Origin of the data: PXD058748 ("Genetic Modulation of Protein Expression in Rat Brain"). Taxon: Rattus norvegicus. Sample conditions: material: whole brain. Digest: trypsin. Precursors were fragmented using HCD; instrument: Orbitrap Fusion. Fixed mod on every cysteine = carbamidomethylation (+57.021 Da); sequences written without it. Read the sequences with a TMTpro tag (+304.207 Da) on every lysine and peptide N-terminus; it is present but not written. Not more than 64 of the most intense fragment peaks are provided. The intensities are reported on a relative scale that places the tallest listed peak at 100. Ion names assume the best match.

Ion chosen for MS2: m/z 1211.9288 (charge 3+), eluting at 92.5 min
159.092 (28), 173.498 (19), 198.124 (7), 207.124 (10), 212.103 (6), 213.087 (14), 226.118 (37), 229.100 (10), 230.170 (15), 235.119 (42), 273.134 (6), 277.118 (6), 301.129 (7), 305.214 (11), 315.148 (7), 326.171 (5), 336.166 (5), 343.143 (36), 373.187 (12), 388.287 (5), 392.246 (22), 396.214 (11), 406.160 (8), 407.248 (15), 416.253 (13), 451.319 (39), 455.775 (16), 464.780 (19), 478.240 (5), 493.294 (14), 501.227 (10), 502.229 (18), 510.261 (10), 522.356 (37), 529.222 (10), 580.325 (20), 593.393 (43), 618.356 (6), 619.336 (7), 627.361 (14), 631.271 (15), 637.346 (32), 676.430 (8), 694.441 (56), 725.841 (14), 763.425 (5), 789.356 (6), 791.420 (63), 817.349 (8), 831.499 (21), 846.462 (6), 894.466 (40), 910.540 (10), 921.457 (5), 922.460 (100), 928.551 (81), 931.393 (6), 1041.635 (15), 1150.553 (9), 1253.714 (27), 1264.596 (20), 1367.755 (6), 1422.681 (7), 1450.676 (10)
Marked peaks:
y(1) +K 451.319
y(2) +A 522.356
y(3) +A 593.393
y(4) +T 694.441
y(5) +H 831.499
y(5)²⁺ 416.253
y(6) +P 928.551
y(6)²⁺ 464.780
y(7) +L 1041.635
y(9) +PD 1253.714
y(9)²⁺ 627.361
y(10) +N 1367.755
b(1) +S 392.246
b(2) +T 493.294
b(3) +S 580.325
b(4) +G 637.346
b(6) +PG 791.420
b(7) +M 922.460
b(9) +PM 1150.553
b(10) +N 1264.596
b(11) +W 1450.676
y(4)-H2O 676.430
y(5)-H2O²⁺ 407.248
y(6)-H2O 910.540
y(6)-H2O²⁺ 455.775
y(9)-H2O²⁺ 618.356
b(4)-H2O 619.336
a(6) 763.425
a(7) 894.466
a(11) 1422.681
internal PQ-CO 198.124
internal PH-CO 207.124
internal NP 212.103
internal PD 213.087
internal PQ 226.118
internal MP 229.100
internal PH 235.119
internal NW-CO 273.134
internal FE 277.118
internal NW 301.129
internal PDL 326.171
internal PHT 336.166
internal PMN 343.143
internal PQF 373.187
internal FEE 406.160
internal PHTAA 478.240
internal PQFE 502.229
internal PMNW 529.222
internal PQFEE 631.271
internal PQFEEW 817.349
imm(W) 159.092
cleaved tag 305.214
Sequence: STSGPGMPMNWPQFEEWNPDLPHTAAK
Reliability: 0.99
Mods: only the fixed ones
Chemical formula: C151[13C]14H243N37[15N]4O47S2
Calculated monoisotopic mass: 3632.7678 Da
Precursor error: -0.9 ppm
Intensity explained: 90%
Bond coverage: 18 of 26
Measured neutral mass: 3632.765 Da